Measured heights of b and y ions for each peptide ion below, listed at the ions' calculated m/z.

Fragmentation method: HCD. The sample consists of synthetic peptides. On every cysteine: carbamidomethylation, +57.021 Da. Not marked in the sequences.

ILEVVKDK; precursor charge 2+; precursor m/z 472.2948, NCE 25
<147.113, 4> y1
<227.175, 43> b2
<262.140, 3> y2
<294.689, 1> y5^2
<356.218, 10> b3
<359.211, 5> y6^2
<390.235, 6> y3
<415.753, 20> y7^2
<455.286, 3> b4
<489.303, 13> y4
<554.355, 1> b5
<588.372, 21> y5
<682.450, 1> b6
<717.414, 100> y6
<797.477, 3> b7
<830.498, 26> y7

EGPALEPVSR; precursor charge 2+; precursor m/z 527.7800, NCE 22
<175.119, 5> y1
<187.071, 5> b2
<262.151, 4> y2
<284.124, 3> b3
<355.161, 7> b4
<434.748, 86> y8^2
<458.272, 82> y4
<463.259, 12> y9^2
<468.245, 16> b5
<587.315, 100> y5
<597.288, 9> b6
<700.399, 36> y6
<771.436, 7> y7

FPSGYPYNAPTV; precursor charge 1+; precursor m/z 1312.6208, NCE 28
<316.187, 18> y3
<387.224, 5> y4
<552.245, 29> b5
<649.298, 7> b6
<761.383, 100> y7
<812.361, 16> b7
<924.446, 8> y8
<926.404, 24> b8
<997.441, 87> b9
<1165.552, 10> y11
<1195.542, 6> b11

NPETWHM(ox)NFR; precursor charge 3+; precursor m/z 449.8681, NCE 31
<175.119, 23> y1
<212.103, 11> b2
<292.136, 7> y4^2
<322.187, 17> y2
<360.666, 100> y5^2
<383.169, 16> b6^2
<436.230, 52> y3
<453.706, 60> y6^2
<504.229, 45> y7^2
<568.751, 35> y8^2
<583.266, 58> y4
<617.277, 30> y9^2
<720.325, 35> y5
<906.404, 8> y6
<1007.452, 6> y7

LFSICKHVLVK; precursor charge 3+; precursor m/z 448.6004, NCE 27
<147.113, 34> y1
<246.181, 12> y2
<261.160, 16> b2
<359.265, 4> y3
<442.263, 22> y7^2
<542.321, 100> y9^2
<549.810, 6> b9^2
<615.855, 59> y10^2
<883.518, 14> y7

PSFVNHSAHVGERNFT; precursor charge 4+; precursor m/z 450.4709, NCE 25
<120.066, 20> y1
<185.092, 13> b2
<267.134, 3> y2
<326.491, 15> b9^3
<332.160, 9> b3
<341.669, 9> b6^2
<359.514, 4> b10^3
<378.521, 3> b11^3
<385.185, 5> b7^2
<411.709, 20> y7^2
<418.871, 12> y11^3
<420.704, 11> b8^2
<421.535, 1> b12^3
<431.229, 8> b4
<456.885, 3> y12^3
<473.569, 3> b13^3
<480.238, 14> y8^2
<489.233, 53> b9^2
<489.908, 15> y13^3
<511.583, 20> b14^3
<515.757, 7> y9^2
<537.278, 7> y4
<538.767, 2> b10^2
<538.931, 32> y14^3
<545.272, 10> b5
<559.273, 32> y10^2
<560.606, 18> b15^3
<567.278, 2> b11^2
<567.941, 100> y15^3
<627.802, 18> y11^2
<666.321, 13> y5
<684.824, 25> y12^2
<723.342, 89> y6
<734.358, 30> y13^2
<766.871, 3> b14^2
<769.363, 3> b7
<822.410, 23> y7
<840.400, 10> b8
<840.406, 10> b15^2
<959.469, 2> y8
<1030.506, 1> y9
<1117.538, 2> y10

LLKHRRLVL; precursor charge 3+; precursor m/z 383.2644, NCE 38
<132.102, 8> y1
<227.175, 1> b2
<231.170, 3> y2
<324.719, 1> b5^2
<328.732, 1> y5^2
<397.261, 14> y6^2
<402.769, 5> b6^2
<461.309, 100> y7^2
<500.355, 7> y4
<508.846, 1> b8^2
<517.851, 51> y8^2
<656.457, 2> y5
<793.516, 2> y6
<921.610, 1> y7

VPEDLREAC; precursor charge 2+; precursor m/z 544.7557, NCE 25
<179.048, 5> y1
<197.128, 3> b2
<250.086, 1> y2
<326.171, 1> b3
<441.198, 1> b4
<446.695, 1> y7^2
<455.735, 2> b8^2
<495.221, 100> y8^2
<535.229, 3> y4
<648.313, 3> y5
<710.383, 1> b6
<763.340, 6> y6
<892.383, 13> y7
<910.463, 4> b8
<989.436, 10> y8

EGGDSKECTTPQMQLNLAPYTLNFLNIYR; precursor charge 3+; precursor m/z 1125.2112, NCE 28
<175.119, 10> y1
<338.182, 8> y2
<451.266, 4> y3
<565.309, 6> y4
<574.247, 2> b6
<645.767, 3> b12^2
<678.393, 7> y5
<703.289, 7> b7
<707.380, 11> y11^2
<711.287, 2> b13^2
<742.898, 3> y12^2
<775.317, 5> b14^2
<825.462, 16> y6
<831.859, 5> b15^2
<939.505, 13> y7
<945.422, 9> b17^2
<1052.589, 8> y8
<1065.415, 17> b10
<1153.636, 13> y9
<1290.527, 4> b12
<1316.700, 6> y10
<1413.753, 100> y11
<1421.567, 2> b13
<1484.790, 24> y12
<1597.874, 6> y13
<1711.917, 6> y14
<1825.001, 2> y15

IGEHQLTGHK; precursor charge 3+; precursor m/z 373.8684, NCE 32
<147.113, 99> y1
<171.113, 11> b2
<284.172, 53> y2
<341.193, 41> y3
<342.195, 11> y6^2
<410.725, 100> y7^2
<437.214, 9> b4
<442.241, 75> y4
<503.757, 68> y9^2
<555.325, 68> y5
<565.273, 35> b5
<683.383, 46> y6
<820.442, 25> y7

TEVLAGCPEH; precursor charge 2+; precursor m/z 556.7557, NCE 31
<156.077, 19> y1
<231.098, 100> b2
<285.119, 2> y2
<330.166, 43> b3
<335.634, 1> y6^2
<382.172, 57> y3
<392.176, 2> y7^2
<441.711, 2> y8^2
<443.250, 5> b4
<514.287, 1> b5
<542.203, 7> y4
<599.224, 36> y5
<670.261, 60> y6
<783.345, 44> y7
<882.414, 29> y8

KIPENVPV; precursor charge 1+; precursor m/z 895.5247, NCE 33
<215.139, 80> y2
<242.186, 10> b2
<314.207, 9> y3
<339.239, 6> b3
<468.282, 10> b4
<582.325, 12> b5
<654.346, 86> y6
<681.393, 100> b6
<767.430, 6> y7

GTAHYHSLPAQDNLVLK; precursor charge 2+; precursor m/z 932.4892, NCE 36
<147.113, 43> y1
<260.197, 51> y2
<359.265, 25> y3
<367.172, 66> b4
<434.209, 25> b8^2
<530.236, 57> b5
<639.797, 48> b12^2
<667.295, 54> b6
<696.818, 29> b13^2
<754.327, 45> b7
<867.411, 100> b8
<997.568, 29> y9

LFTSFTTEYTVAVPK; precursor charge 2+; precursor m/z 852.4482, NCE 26
<147.113, 4> y1
<244.166, 100> y2
<261.160, 53> b2
<343.234, 18> y3
<362.207, 21> b3
<414.271, 15> y4
<449.239, 6> b4
<504.274, 1> y9^2
<513.340, 7> y5
<554.798, 1> y10^2
<596.308, 5> b5
<614.387, 11> y6
<628.332, 3> y11^2
<697.356, 4> b6
<722.372, 4> y13^2
<777.451, 22> y7
<795.906, 2> y14^2
<798.403, 1> b7
<906.493, 21> y8
<927.446, 2> b8
<1007.541, 40> y9
<1108.589, 67> y10
<1191.557, 1> b10
<1255.657, 28> y11
<1290.625, 1> b11
<1342.689, 30> y12
<1361.662, 2> b12
<1443.737, 38> y13
<1460.731, 2> b13
<1590.805, 1> y14